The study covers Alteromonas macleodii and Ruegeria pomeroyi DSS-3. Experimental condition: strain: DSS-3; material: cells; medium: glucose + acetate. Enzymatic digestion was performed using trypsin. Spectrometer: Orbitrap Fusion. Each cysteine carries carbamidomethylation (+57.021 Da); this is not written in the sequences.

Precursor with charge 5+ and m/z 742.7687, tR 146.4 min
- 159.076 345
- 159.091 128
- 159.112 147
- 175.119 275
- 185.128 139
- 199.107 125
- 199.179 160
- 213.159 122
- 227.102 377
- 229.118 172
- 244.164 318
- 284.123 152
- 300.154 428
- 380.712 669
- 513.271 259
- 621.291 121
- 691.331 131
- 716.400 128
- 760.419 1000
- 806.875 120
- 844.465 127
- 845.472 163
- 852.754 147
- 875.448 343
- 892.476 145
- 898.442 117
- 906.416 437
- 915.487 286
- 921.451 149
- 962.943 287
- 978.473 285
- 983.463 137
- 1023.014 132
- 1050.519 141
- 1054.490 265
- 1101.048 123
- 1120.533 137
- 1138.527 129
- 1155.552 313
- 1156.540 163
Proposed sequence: TGGPISGHFEATPEGAGVSFATHIVDAEVDPETGKTK
Confidence: 0.90
PTMs: none
Elemental formula: C162H249N43O57
Error: +4.4 ppm
Explained intensity: 46%
Taxon: Ruegeria pomeroyi
Measured neutral mass: 3708.807 Da
Order not shown by the fragments: T1-G2, G3-S6, G7-E10, P13-E14, G15-A16, G17-V18, S19-V29, P31-K37
Ion assignments:
b2	159.076
int PEG	284.123
int AEV	300.154
y7++	380.712
b6	513.271
b14++	691.331
y7	760.419
y8	875.448
b10	983.463
y19++	1023.014
b11	1054.490
y21++	1101.048
b12	1155.552